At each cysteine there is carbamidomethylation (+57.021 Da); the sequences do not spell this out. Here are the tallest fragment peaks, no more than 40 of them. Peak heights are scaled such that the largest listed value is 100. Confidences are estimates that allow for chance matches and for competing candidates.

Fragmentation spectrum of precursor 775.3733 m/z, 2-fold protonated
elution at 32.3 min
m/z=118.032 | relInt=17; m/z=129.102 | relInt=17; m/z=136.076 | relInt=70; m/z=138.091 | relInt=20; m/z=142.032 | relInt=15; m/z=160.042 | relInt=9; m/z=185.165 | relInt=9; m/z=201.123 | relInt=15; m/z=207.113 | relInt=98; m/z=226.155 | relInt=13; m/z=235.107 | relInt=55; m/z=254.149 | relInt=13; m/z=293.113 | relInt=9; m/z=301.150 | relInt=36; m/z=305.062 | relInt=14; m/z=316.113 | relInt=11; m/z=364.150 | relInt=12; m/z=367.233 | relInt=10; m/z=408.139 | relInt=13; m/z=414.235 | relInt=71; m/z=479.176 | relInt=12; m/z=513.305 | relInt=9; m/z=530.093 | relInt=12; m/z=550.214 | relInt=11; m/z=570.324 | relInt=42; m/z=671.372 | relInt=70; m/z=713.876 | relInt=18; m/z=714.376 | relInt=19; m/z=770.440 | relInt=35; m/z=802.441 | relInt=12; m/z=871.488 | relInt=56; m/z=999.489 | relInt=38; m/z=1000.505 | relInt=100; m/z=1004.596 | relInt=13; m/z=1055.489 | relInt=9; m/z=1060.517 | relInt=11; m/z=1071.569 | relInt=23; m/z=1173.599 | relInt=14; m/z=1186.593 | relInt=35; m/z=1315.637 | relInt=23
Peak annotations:
y3 +N[Ammonia-loss]GK: 301.150
y4 +I: 414.235
y5 +V: 513.305
y6 +G: 570.324
y7 +T: 671.372
y8 +V: 770.440
y9 +T: 871.488
y11 +AE: 1071.569
y12 +D: 1186.593
y13 +E: 1315.637
b2 +AY: 235.107
b3 +E: 364.150
b4 +D: 479.176
b5 +A: 550.214
y1-H2O: 129.102
a2: 207.113
internal-TV: 201.123
internal-YE: 293.113
internal-EDA: 316.113
internal-YED: 408.139
imm. Y: 136.076
Plausible peptides:
- AYEDAETVTGVIN[Ammonia-loss]GK: moderate, 75%

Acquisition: Experimental condition: method: data-dependent acquisition. The peptides result from digestion with trypsin. Spectra were acquired by HCD fragmentation.